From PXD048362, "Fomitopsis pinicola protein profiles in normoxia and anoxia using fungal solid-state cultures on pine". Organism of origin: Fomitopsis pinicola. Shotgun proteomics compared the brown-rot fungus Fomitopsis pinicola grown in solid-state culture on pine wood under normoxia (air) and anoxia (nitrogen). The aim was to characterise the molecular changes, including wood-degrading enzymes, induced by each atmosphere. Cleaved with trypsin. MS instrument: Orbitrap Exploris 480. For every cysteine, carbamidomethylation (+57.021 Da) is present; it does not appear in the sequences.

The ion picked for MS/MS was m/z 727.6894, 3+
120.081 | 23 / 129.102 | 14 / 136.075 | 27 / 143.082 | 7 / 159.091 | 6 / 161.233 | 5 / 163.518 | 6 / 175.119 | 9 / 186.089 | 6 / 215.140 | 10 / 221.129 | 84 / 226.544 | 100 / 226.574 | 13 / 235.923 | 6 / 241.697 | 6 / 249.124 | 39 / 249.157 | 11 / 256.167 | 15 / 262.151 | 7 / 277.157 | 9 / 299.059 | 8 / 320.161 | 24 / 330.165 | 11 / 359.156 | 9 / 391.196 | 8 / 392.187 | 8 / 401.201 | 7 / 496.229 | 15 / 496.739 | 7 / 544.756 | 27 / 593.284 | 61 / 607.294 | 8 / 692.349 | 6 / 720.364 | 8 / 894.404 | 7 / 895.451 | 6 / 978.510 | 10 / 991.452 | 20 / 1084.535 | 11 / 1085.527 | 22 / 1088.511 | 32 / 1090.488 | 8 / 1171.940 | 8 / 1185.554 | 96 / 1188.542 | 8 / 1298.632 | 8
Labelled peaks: y1 175.119; y2 262.151; y7 894.404; y8 991.452; y8 2+ 496.229; y9 1088.511; y9 2+ 544.756; y10 1185.554; y10 2+ 593.284; y11 1298.632; b2 249.124; b3 320.161; b4 391.196; b7 720.364; a2 221.129; internal AA 143.082; internal IY 277.157; internal TDI 330.165; internal AATD 359.156; internal ATDI 401.201; immonium F 120.081; immonium Y 136.075
Shortlist: {"TFAATDIYLPPPMEKDESR": "firm, 99%"}
Modifications: none; Monoisotopic mass: 2180.0460 Da; Matched intensity: 64%; Bonds covered: 11 of 18; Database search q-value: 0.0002; Protein match: Enoyl reductase (ER) domain-containing protein (FOMPIDRAFT_1022297, S8FR83); Precursor neutral mass: 2180.046 Da; Residues the ladder does not order: T1-F2, T5-I7, M13-E17